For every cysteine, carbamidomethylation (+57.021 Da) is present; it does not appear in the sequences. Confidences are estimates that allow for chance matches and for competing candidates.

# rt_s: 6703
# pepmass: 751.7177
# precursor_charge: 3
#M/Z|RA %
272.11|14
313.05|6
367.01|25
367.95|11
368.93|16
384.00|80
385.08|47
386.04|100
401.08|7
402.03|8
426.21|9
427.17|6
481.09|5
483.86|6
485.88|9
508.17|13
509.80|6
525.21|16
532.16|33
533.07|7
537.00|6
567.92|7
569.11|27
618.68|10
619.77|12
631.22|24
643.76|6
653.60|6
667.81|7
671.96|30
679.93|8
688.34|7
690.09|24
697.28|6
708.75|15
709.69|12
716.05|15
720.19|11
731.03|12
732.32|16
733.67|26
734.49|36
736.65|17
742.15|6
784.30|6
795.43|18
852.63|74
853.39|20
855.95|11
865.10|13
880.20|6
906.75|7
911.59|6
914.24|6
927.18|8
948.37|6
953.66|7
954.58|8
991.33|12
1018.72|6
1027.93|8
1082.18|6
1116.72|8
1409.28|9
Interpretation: VVNLVYFLEDDTLTVMEPR, 0.99
Molecular formula: C102H161N23O32S | Theoretical neutral mass: 2252.1399 Da | Error: -3.8 ppm | Measured neutral mass: 2252.131 Da | Order taken from the database: F7-L8, E9-L13, P18-R19
Matched peaks: y2 (272.11), y3 (401.08), y4 (532.16), y5 (631.22), y6 (732.32), y14 2+ (865.10), y15 2+ (914.24), y17 2+ (1027.93), b3 (313.05), b4 (426.21), b5 (525.21), b6 (688.34), b8 (948.37), b16 2+ (927.18), b17 2+ (991.33), y14-H2O 2+ (855.95), b5-NH3 (508.17), b15-H2O 2+ (852.63), y4 M+1 (533.07)

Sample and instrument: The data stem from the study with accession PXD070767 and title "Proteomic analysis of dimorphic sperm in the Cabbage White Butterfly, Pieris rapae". Taxonomy: Pieris rapae rapae. The enzyme used for digestion was trypsin. Fragmentation by CID; spectra measured on Orbitrap Fusion Lumos. MS2 resolution: low (0.5 m/z tolerance).